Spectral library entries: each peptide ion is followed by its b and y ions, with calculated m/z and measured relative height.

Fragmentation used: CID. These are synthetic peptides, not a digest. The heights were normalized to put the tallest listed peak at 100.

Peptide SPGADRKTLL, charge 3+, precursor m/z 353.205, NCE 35
132.102; 2 (y(1))
185.092; 8 (b(2))
315.719; 10 (y(5)^2)
408.751; 3 (y(7)^2)
428.178; 5 (b(5))
437.261; 100 (y(8)^2)
463.756; 5 (b(9)^2)
485.788; 48 (y(9)^2)

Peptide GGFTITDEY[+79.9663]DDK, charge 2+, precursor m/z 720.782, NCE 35
262.119; 4 (b(3))
363.166; 9 (b(4))
377.167; 4 (y(3))
432.637; 1 (y(6)^2)
476.250; 13 (b(5))
483.160; 1 (y(7)^2)
539.702; 2 (y(8)^2)
577.298; 10 (b(6))
620.196; 22 (y(4))
663.760; 12 (y(10)^2)
692.325; 32 (b(7))
749.239; 9 (y(5))
821.368; 3 (b(8))
864.266; 29 (y(6))
965.314; 100 (y(7))
1064.397; 4 (b(9))
1078.398; 22 (y(8))
1179.424; 15 (b(10))
1294.451; 7 (b(11))

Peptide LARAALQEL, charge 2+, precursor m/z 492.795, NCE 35
185.128; 5 (b(2))
206.637; 1 (b(4)^2)
242.156; 6 (b(5)^2)
261.145; 11 (y(2))
298.698; 1 (b(6)^2)
341.230; 7 (b(3))
362.727; 12 (b(7)^2)
389.203; 12 (y(3))
400.735; 4 (y(7)^2)
412.267; 8 (b(4))
427.248; 100 (b(8)^2)
436.253; 22 (y(8)^2)
483.304; 72 (b(5))
502.287; 54 (y(4))
573.324; 4 (y(5))
596.388; 34 (b(6))
644.361; 10 (y(6))
724.446; 69 (b(7))
800.462; 6 (y(7))
853.489; 23 (b(8))
871.500; 4 (y(8))

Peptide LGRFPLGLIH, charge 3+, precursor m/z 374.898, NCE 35
156.077; 10 (y(1))
171.113; 1 (b(2))
237.645; 3 (b(4)^2)
269.161; 10 (y(2))
276.679; 1 (y(5)^2)
286.171; 46 (b(5)^2)
325.205; 9 (y(6)^2)
342.713; 99 (b(6)^2)
382.245; 3 (y(3))
427.766; 7 (b(8)^2)
439.266; 100 (y(4))
474.282; 9 (b(4))
476.790; 7 (y(8)^2)
484.308; 6 (b(9)^2)
505.301; 44 (y(9)^2)
552.350; 11 (y(5))
571.335; 13 (b(5))
684.419; 1 (b(6))
854.525; 3 (b(8))

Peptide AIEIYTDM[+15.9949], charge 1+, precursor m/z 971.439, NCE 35
281.080; 5 (y(2))
314.171; 11 (b(3))
382.128; 20 (y(3))
427.255; 24 (b(4))
545.191; 100 (y(4))
590.318; 51 (b(5))
658.275; 44 (y(5))
691.366; 34 (b(6))
787.318; 21 (y(6))
806.393; 67 (b(7))

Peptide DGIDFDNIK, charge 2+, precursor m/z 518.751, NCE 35
173.056; 2 (b(2))
260.197; 2 (y(2))
286.140; 16 (b(3))
374.240; 3 (y(3))
376.185; 2 (y(6)^2)
401.167; 10 (b(4))
432.727; 15 (y(7)^2)
461.237; 9 (y(8)^2)
489.267; 14 (y(4))
548.235; 4 (b(5))
636.335; 19 (y(5))
663.262; 3 (b(6))
751.362; 100 (y(6))
777.305; 2 (b(7))
864.446; 3 (y(7))
890.389; 2 (b(8))

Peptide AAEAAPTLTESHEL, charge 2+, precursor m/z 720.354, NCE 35
272.124; 7 (b(3))
343.161; 7 (b(4))
398.203; 2 (y(3))
414.198; 18 (b(5))
414.709; 3 (y(7)^2)
485.235; 6 (y(4))
511.251; 1 (b(6))
513.759; 5 (y(9)^2)
549.277; 4 (y(10)^2)
584.796; 1 (y(11)^2)
612.299; 2 (b(7))
614.278; 9 (y(5))
649.317; 19 (y(12)^2)
654.807; 7 (b(13)^2)
684.836; 2 (y(13)^2)
826.430; 4 (b(9))
828.410; 3 (y(7))
929.457; 3 (y(8))
955.473; 3 (b(10))
1026.510; 100 (y(9))
1042.505; 1 (b(11))
1097.547; 24 (y(10))
1179.564; 1 (b(12))
1297.627; 1 (y(12))

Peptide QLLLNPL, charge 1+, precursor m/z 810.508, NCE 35
229.155; 4 (y(2))
242.150; 1 (b(2))
343.198; 9 (y(3))
355.234; 14 (b(3))
456.282; 5 (y(4))
468.318; 11 (b(4))
569.366; 8 (y(5))
582.361; 100 (b(5))
679.414; 4 (b(6))

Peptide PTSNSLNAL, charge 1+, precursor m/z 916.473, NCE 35
286.140; 1 (b(3))
400.183; 21 (b(4))
430.266; 2 (y(4))
487.215; 11 (b(5))
517.298; 3 (y(5))
600.299; 32 (b(6))
631.341; 3 (y(6))
714.342; 35 (b(7))
718.373; 11 (y(7))
785.379; 100 (b(8))
819.421; 2 (y(8))

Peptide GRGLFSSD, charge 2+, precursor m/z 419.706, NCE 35
134.045; 29 (y(1))
214.130; 3 (b(2))
221.077; 66 (y(2))
308.109; 43 (y(3))
353.188; 46 (b(7)^2)
384.235; 40 (b(4))
455.177; 26 (y(4))
531.304; 100 (b(5))
618.336; 89 (b(6))
625.283; 6 (y(6))
705.368; 91 (b(7))

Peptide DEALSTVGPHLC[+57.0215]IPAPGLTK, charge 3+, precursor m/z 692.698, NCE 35
245.077; 13 (b(2))
316.114; 23 (b(3))
342.208; 2 (y(7)^2)
429.198; 15 (b(4))
515.319; 1 (y(5))
516.230; 5 (b(5))
617.278; 3 (b(6))
652.363; 15 (y(12)^2)
680.874; 79 (y(13)^2)
683.409; 7 (y(7))
716.346; 4 (b(7))
730.408; 26 (y(14)^2)
773.368; 4 (b(8))
781.388; 23 (b(15)^2)
824.448; 100 (y(16)^2)
870.420; 1 (b(9))
880.990; 31 (y(17)^2)
916.509; 34 (y(18)^2)